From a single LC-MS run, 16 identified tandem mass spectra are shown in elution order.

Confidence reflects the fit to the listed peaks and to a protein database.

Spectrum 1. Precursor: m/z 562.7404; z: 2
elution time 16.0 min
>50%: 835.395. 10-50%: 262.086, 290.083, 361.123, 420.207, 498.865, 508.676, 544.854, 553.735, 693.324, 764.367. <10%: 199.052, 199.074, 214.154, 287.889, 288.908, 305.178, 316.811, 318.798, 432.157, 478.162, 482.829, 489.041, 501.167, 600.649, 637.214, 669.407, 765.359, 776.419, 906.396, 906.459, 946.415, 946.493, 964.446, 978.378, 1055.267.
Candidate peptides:
- C(cam)EAAC(cam)IDGTK - secure, 99%
Ion assignments: a2 (262.086), b2 (290.083), y3 (305.178), b3 (361.123), y4 (420.207), b4 (432.157), precursor-H2O^2 (553.735), y6 (693.324), y7 (764.367), y8 (835.395), y9-H2O (946.415), y9 (964.446), b9 (978.378)

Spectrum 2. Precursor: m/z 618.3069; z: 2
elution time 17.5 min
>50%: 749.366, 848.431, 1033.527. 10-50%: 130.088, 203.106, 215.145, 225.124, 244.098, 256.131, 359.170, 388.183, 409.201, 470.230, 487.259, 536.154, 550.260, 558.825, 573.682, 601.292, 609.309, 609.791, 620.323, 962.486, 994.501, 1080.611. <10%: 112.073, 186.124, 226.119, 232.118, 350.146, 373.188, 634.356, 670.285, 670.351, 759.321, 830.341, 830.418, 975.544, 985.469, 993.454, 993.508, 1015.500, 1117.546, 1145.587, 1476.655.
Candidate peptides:
- TTANVEVDATSK - probable, 90%
Ion assignments: y1-NH3 (130.088), b2 (203.106), b3-H2O (256.131), b4 (388.183), b5-NH3 (470.230), b5 (487.259), precursor-H2O^2 (609.309), precursor-NH3^2 (609.791), y6 (620.323), y7 (749.366), y8-H2O (830.418), y8 (848.431), y9 (962.486), y10-H2O (1015.500), y10 (1033.527), y11-NH3 (1117.546)

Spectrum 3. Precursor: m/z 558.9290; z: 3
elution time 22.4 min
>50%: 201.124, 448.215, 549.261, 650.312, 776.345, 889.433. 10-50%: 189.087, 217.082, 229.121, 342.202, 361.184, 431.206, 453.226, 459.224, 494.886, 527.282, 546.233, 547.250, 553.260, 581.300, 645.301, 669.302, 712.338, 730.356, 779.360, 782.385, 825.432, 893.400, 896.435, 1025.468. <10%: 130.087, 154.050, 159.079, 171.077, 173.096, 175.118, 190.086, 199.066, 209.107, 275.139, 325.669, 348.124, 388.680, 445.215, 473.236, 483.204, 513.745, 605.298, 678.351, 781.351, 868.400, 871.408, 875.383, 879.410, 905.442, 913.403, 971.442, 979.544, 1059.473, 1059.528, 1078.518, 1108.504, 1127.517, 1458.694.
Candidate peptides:
- SEMIHAINETTSGER - secure, 99%
Ion assignments: y1 (175.118), a2 (189.087), b2 (217.082), y5^2 (275.139), b3 (348.124), y3 (361.184), y4 (448.215), internal MIHA (453.226), y5 (549.261), precursor-NH3^3 (553.260), y6 (650.312), b6 (669.302), y7 (779.360), b7 (782.385), y8-H2O (875.383), b8-NH3 (879.410), y8 (893.400), b8 (896.435), b9 (1025.468), b10-H2O (1108.504), y13 (1458.694)

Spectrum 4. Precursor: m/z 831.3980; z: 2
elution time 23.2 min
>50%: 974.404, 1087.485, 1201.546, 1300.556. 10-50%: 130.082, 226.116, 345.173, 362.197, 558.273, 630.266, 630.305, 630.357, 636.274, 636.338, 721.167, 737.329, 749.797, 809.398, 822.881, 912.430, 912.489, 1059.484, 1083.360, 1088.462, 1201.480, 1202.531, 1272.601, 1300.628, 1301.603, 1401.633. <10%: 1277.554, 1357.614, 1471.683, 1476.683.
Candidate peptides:
- RGQC(cam)DDELINVTNK - probable, 90%
Ion assignments: y3-NH3 (345.173), y3 (362.197), precursor-NH3^2 (822.881), b8 (974.404), a9 (1059.484), b9 (1087.485), b10 (1201.546), b12 (1401.633)

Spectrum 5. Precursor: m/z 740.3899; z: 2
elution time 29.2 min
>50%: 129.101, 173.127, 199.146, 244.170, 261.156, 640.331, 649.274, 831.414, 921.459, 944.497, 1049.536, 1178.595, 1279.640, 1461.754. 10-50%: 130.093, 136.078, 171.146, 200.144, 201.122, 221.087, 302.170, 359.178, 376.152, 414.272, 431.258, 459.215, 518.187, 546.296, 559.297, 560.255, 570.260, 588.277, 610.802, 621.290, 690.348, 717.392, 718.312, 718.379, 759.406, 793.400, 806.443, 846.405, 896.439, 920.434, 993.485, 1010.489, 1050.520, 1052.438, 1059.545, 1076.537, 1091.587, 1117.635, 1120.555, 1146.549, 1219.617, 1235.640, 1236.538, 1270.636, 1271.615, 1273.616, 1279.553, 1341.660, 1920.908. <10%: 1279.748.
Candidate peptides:
- TVTEKDFLDAVNK - secure, 98%
Ion assignments: y1-H2O (129.101), a2 (173.127), b2 (201.122), y2 (261.156), b3 (302.170), y4 (431.258), y5 (546.296), y11^2 (640.331), y7 (806.443), y8 (921.459), b9 (1049.536), b10 (1120.555), y10 (1178.595), b11 (1219.617), y11 (1279.640)

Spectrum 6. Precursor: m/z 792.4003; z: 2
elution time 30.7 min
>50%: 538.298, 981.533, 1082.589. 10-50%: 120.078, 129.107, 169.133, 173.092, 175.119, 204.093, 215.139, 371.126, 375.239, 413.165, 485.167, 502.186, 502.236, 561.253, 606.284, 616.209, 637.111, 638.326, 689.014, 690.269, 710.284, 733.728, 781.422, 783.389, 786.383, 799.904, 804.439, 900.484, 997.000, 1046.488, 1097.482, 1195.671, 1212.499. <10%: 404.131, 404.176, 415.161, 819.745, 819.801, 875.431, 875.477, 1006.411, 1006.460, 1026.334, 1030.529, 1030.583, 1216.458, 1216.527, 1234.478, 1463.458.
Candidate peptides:
- SGEDLTSLKDYVTR - secure, 99%
Ion assignments: y1 (175.119), b4-H2O (371.126), y3 (375.239), y4 (538.298), y6 (781.422), precursor-H2O^2 (783.389), y8 (981.533), b10 (1046.488), y9 (1082.589), y10 (1195.671)

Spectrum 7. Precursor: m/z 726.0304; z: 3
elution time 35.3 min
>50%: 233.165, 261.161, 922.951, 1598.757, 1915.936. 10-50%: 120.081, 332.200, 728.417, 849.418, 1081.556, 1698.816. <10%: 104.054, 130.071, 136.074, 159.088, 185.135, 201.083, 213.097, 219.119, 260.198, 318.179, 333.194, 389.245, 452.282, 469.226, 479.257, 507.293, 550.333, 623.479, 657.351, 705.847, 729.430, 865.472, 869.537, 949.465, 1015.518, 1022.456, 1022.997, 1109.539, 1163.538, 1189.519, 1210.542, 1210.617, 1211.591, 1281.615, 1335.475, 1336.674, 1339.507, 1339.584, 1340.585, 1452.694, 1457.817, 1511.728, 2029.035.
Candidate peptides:
- FIAFVSTEAETDHPEIELK - secure, 99%
Ion assignments: immonium F (120.081), a2 (233.165), y2 (260.198), b2 (261.161), b3 (332.200), y3 (389.245), b4 (479.257), y12^2 (705.847), y6 (728.417), y15^2 (849.418), y7 (865.472), y16^2 (922.951), y17-H2O^2 (949.465), y9 (1081.556), y10 (1210.617), y11 (1281.615), y13 (1511.728), y14 (1598.757), y17 (1915.936), y18 (2029.035)

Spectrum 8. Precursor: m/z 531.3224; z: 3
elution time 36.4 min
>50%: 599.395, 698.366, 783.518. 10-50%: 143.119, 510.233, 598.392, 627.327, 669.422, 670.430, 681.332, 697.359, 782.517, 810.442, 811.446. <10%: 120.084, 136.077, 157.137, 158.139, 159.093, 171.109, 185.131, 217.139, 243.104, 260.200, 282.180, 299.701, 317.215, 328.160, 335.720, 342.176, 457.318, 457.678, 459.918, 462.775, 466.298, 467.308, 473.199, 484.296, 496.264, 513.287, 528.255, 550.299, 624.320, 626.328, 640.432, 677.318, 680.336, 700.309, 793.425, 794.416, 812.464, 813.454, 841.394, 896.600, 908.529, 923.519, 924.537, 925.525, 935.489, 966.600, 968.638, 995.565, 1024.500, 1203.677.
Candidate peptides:
- AVQNVNAIIAPALIGK - probable, 90%
Ion assignments: a2 (143.119), internal IAP (282.180), y6^2 (299.701), y3 (317.215), internal NVN (328.160), internal VQN (342.176), y6 (598.392), b6 (626.328), y7 (669.422), b7-NH3 (680.336), b7 (697.359), y8 (782.517), b8-NH3 (793.425), b8 (810.442), b9 (923.519)

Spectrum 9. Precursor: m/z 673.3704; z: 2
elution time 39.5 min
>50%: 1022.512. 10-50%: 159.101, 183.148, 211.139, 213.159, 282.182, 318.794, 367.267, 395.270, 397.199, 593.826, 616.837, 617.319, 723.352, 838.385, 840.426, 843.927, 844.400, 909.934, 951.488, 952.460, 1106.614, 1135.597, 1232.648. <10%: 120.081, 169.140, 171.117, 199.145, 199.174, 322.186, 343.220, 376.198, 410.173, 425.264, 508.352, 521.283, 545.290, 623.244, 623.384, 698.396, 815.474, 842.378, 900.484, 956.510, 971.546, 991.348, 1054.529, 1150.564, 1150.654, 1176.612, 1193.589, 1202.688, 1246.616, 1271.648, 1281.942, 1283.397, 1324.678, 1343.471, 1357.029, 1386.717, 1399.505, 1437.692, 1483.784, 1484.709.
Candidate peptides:
- IPIALDMAAQFR - secure, 99%
Ion assignments: immonium F (120.081), a2 (183.148), internal PIA (282.182), y2 (322.186), b4 (395.270), b5 (508.352), y4 (521.283), y11^2 (616.837), b6 (623.384), y6 (723.352), y7 (838.385), y8 (951.488), y9 (1022.512), y10 (1135.597), y11 (1232.648)

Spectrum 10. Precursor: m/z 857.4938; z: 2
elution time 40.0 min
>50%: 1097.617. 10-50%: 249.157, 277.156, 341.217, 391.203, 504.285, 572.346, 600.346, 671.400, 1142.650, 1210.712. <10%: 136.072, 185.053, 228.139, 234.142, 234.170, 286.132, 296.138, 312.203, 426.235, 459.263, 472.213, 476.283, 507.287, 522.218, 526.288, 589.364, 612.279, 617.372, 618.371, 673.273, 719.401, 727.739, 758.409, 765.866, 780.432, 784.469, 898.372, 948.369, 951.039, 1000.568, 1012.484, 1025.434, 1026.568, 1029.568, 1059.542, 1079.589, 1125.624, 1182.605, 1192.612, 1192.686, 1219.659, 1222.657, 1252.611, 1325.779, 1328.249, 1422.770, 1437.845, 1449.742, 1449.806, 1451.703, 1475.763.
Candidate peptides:
- IYLNLPSEIVPNTLK - probable, 90%
Ion assignments: a2 (249.157), b2 (277.156), internal LNL (341.217), internal PNTL (426.235), b4 (504.285), internal PSEIV (526.288), y5 (572.346), b5-NH3 (600.346), b5 (617.372), y6 (671.400), y9 (1000.568), b9-NH3 (1026.568), y10-H2O (1079.589), y10 (1097.617), b10-NH3 (1125.624), b10 (1142.650), y11-H2O (1192.686), y11 (1210.712), b11-NH3 (1222.657), y13 (1437.845)

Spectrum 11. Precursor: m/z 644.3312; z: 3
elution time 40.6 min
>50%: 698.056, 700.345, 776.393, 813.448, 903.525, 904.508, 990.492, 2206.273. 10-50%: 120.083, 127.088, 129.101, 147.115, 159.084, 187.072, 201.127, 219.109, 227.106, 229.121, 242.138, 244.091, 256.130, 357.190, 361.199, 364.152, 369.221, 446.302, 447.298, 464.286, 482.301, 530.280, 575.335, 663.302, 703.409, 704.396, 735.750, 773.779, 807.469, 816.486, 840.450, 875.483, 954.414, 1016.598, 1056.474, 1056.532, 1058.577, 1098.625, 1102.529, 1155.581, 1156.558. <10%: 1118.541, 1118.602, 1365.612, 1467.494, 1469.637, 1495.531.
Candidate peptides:
- KIDEDVIQDVLNMGVDK - probable, 90%
Ion assignments: y1-H2O (129.101), y1 (147.115), y6 (663.302), b6 (700.345), y7 (776.393), b7 (813.448), y8 (875.483), y9 (990.492), b9 (1056.532), y10 (1118.541), b10 (1155.581)

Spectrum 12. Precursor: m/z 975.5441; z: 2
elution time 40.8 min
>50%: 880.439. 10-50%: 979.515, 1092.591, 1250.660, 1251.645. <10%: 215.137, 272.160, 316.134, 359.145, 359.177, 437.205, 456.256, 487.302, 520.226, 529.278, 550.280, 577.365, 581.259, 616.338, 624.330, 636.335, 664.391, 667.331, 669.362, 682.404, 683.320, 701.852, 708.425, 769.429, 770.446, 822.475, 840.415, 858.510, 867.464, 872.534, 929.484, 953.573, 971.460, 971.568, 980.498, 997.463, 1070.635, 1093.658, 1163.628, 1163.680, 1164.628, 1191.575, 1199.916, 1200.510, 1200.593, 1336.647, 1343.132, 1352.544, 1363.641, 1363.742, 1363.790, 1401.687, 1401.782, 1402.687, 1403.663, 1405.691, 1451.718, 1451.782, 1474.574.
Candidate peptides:
- VVLTSSISALVPNPNWPR - probable, 90%
Ion assignments: internal LT (215.137), internal ISA (272.160), b7-H2O (682.404), y16-H2O^2 (867.464), y7 (880.439), b10 (971.568), y8 (979.515), b11 (1070.635), y9 (1092.591), y10 (1163.628), y11 (1250.660), y12 (1363.742)

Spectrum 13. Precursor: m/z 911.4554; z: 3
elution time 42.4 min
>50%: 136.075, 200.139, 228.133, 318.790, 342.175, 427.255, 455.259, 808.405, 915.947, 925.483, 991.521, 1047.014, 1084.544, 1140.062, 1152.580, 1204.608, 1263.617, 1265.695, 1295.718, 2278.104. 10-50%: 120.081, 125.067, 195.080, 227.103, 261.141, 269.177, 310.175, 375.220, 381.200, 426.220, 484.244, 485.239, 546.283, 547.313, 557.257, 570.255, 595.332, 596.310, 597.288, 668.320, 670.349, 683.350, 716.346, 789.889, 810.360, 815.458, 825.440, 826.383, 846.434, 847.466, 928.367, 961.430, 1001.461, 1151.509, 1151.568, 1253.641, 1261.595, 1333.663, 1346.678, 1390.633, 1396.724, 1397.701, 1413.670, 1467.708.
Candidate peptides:
- NLGGIWNFTNPGVVSHNEILEMYK - probable, 90%
Ion assignments: immonium F (120.081), immonium Y (136.075), a2 (200.139), b2 (228.133), y2 (310.175), b4 (342.175), b5 (455.259), y4 (570.255), y5 (683.350), y14^2 (808.405), y16^2 (915.947), y10 (1263.617), y19 (2278.104)

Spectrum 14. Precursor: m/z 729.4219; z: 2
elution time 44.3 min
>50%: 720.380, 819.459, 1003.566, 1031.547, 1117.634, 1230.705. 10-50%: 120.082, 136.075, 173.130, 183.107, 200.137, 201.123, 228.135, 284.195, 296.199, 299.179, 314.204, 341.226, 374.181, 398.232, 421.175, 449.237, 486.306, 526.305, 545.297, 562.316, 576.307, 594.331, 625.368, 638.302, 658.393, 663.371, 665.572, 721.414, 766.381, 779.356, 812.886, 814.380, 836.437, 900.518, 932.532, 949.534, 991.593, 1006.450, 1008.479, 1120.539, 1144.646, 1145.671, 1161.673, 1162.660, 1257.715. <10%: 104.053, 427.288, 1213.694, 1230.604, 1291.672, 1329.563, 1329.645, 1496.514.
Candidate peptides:
- NLLNALVGTLTGSGK - secure, 99%
Ion assignments: a2 (200.137), b2 (228.135), internal ALV (284.195), y5 (449.237), b5 (526.305), y6-NH3 (545.297), y6 (562.316), y7 (663.371), y8 (720.380), b7-NH3 (721.414), y9 (819.459), y10 (932.532), b10-H2O (991.593), y11 (1003.566), y12 (1117.634), y13-NH3 (1213.694), y13 (1230.705)

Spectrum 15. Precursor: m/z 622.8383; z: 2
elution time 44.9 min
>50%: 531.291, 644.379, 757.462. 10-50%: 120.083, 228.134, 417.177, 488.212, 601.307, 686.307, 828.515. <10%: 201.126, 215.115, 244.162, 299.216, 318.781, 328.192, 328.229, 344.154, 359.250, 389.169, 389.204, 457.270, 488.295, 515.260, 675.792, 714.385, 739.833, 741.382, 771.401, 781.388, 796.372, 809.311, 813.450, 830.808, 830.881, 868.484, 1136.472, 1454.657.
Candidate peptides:
- (pyro)-QSAFALLGDLAR - probable, 90%
Ion assignments: immonium F (120.083), b4 (417.177), b5 (488.212), y5 (531.291), b6 (601.307), y6 (644.379), b7 (714.385), y7 (757.462), b8 (771.401)

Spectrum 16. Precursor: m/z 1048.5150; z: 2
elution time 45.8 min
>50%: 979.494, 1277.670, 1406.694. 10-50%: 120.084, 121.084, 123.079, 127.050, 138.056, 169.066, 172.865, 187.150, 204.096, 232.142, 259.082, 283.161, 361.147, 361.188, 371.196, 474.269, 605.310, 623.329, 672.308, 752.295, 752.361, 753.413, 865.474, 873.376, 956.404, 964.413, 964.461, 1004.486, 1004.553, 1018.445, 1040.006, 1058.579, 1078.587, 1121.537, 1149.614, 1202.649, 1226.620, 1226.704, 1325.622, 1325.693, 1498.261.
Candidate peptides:
- ESISC(cam)LEQAVNLFMEIGR - secure, 98%
Ion assignments: y2 (232.142), internal LEQ (371.196), y4 (474.269), y5 (605.310), b6-H2O (672.308), y7 (865.474), y8 (979.494), b9 (1018.445), precursor-NH3^2 (1040.006), y9 (1078.587), y10 (1149.614), y11 (1277.670), y12 (1406.694)

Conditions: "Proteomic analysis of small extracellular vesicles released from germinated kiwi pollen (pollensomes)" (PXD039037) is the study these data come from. The biological material was derived from Actinidia chinensis. Extracellular vesicles (pollensomes) were isolated from the medium of kiwi pollen germinated in vitro and profiled by proteomics. The aim was to characterise the vesicle proteome and its markers such as ALIX homolog. Protein digestion was performed with trypsin. The peptides were measured on TripleTOF 6600.